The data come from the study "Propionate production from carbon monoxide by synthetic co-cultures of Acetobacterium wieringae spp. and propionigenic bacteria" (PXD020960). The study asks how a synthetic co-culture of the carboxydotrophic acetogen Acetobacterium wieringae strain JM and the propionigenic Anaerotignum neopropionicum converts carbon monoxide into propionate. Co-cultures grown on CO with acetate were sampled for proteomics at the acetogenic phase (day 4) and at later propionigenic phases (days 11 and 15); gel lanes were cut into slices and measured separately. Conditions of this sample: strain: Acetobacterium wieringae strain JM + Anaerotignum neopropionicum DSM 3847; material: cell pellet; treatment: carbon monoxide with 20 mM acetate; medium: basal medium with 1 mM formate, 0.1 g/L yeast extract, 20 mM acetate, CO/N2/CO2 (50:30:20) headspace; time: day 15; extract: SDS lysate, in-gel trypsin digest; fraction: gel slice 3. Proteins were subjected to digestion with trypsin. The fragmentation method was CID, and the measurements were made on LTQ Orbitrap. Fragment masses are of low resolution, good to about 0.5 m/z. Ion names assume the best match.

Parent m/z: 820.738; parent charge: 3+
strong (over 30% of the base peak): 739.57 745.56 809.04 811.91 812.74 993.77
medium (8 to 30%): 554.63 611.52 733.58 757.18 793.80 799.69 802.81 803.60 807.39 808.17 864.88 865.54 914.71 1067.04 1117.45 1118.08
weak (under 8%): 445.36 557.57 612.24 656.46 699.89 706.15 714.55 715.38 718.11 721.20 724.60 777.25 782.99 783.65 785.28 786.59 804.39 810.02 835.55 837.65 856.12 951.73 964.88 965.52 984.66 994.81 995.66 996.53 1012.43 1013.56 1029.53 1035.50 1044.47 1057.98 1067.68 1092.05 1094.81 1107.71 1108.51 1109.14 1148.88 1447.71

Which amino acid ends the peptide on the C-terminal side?
Lysine, written K.

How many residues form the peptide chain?
23 residues in total.

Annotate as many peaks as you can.
656.46 → y11^2+
699.89 → y12^2+
733.58 → b15^2+
739.57 → y21-H2O^3+
745.56 → y21^3+
757.18 → y14^2+
807.39 → y15^2+
835.55 → y7
864.88 → y16^2+
914.71 → y17^2+
964.88 → y18^2+
993.77 → y19^2+
995.66 → y8
996.53 → y8 isotope
1067.04 → y20^2+
1117.45 → y21^2+

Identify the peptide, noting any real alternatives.
LLTM[Oxidation]GTVDTGGSGC[Carbamidomethyl]VC[Carbamidomethyl]PEHVLLK, 99%